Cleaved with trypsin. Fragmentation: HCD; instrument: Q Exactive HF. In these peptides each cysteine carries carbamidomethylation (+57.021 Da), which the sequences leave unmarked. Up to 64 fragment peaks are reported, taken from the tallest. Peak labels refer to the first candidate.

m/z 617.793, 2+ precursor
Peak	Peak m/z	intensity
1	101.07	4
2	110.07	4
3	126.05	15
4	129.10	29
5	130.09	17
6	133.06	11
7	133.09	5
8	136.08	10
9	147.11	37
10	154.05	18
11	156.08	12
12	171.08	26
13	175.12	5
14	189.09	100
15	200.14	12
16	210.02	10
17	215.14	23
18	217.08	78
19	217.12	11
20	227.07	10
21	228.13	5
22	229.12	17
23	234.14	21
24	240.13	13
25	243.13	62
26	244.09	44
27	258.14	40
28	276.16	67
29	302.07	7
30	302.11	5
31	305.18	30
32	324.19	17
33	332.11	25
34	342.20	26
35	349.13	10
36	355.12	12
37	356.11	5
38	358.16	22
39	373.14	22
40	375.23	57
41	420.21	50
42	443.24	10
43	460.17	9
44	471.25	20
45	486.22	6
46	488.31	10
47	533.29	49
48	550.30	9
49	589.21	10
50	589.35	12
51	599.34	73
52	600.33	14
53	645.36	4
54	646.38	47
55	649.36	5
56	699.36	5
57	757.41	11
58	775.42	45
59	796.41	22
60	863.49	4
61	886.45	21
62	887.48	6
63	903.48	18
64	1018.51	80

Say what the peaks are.
147.11 -> y1 +K, 234.14 -> y2 +S, 305.18 -> y3 +A, 420.21 -> y4 +D, 533.29 -> y5 +L, 646.38 -> y6 +L, 775.42 -> y7 +E, 903.48 -> y8 +Q, 1018.51 -> y9 +D, 217.08 -> b2 +SE, 332.11 -> b3 +D, 460.17 -> b4 +Q, 589.21 -> b5 +E, 129.10 -> y1-H2O, 130.09 -> y1-NH3, 217.12 -> y2-NH3, 258.14 -> y5-H2O++, 757.41 -> y7-H2O, 886.45 -> y8-NH3, 443.24 -> y8-H2O++, 189.09 -> a2, 215.14 -> EL-CO internal, 229.12 -> LD internal, 243.13 -> EL internal, 244.09 -> DQ internal, 342.20 -> LLD internal, 355.12 -> EDQ-H2O internal, 373.14 -> EDQ internal, 471.25 -> ELLD internal, 486.22 -> DQEL internal, 101.07 -> imm. Q

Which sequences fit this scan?
- SEDQELLDASK (near certain, 99%)

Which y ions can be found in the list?
y1, y2, y3, y4, y5, y6, y7, y8 and y9.

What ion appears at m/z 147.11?
m/z: 147.11 | Ion: y1 | Description: the last residue (K), charge 1+

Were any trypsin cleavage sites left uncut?
No.